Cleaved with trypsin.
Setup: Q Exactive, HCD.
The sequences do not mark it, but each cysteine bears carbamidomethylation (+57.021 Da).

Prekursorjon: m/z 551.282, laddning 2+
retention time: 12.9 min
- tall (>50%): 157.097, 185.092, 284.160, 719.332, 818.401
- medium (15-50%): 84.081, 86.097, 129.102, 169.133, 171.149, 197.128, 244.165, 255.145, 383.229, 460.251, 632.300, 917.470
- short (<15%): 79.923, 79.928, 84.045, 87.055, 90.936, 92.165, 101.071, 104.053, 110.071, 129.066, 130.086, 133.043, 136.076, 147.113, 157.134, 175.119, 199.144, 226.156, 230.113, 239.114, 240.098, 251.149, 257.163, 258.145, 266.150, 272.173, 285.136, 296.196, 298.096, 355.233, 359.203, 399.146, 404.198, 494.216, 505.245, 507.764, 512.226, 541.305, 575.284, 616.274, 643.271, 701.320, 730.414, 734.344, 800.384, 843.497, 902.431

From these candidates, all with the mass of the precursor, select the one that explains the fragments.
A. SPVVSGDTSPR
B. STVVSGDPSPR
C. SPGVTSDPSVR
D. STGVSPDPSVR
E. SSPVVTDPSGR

A, which is SPVVSGDTSPR. b and y ions with a match: 13 for A, 4 for B, 4 for C, 2 for D and 3 for E.

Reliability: 99%
Labelled peaks:
m/z 157.097: a2
m/z 169.133: int. PV-28
m/z 171.149: int. VV-28
m/z 175.119: y1
m/z 185.092: b2
m/z 197.128: int. PV
m/z 199.144: int. VV
m/z 255.145: y2-17
m/z 266.150: b3-18
m/z 272.173: y2
m/z 284.160: b3
m/z 296.196: int. PVV
m/z 355.233: a4
m/z 359.203: y3
m/z 383.229: b4
m/z 460.251: y4
m/z 507.764: y10(2+)
m/z 575.284: y5
m/z 632.300: y6
m/z 701.320: y7-18
m/z 719.332: y7
m/z 800.384: y8-18
m/z 818.401: y8
m/z 917.470: y9